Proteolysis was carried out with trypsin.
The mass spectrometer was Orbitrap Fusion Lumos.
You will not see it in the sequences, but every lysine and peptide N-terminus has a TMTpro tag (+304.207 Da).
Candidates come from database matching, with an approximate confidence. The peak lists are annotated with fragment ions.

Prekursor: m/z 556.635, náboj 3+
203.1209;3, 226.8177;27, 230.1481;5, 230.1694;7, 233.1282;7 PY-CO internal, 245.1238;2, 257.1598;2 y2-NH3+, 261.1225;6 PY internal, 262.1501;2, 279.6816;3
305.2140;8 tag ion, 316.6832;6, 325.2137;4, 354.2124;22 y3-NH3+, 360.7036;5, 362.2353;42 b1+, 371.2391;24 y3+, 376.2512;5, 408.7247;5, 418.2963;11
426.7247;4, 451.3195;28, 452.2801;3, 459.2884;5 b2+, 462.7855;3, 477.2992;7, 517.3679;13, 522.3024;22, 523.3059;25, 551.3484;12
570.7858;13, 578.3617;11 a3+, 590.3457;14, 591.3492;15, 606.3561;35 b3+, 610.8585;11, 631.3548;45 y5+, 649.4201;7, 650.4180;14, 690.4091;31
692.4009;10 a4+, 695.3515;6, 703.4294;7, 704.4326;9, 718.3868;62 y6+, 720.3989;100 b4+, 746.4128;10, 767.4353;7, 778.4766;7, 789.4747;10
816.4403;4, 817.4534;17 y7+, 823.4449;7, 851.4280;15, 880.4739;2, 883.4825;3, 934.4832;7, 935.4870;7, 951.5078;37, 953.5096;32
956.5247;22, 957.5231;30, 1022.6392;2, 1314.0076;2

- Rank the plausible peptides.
  GPFNMVSPYPVR
Match confidence: near certain, 99%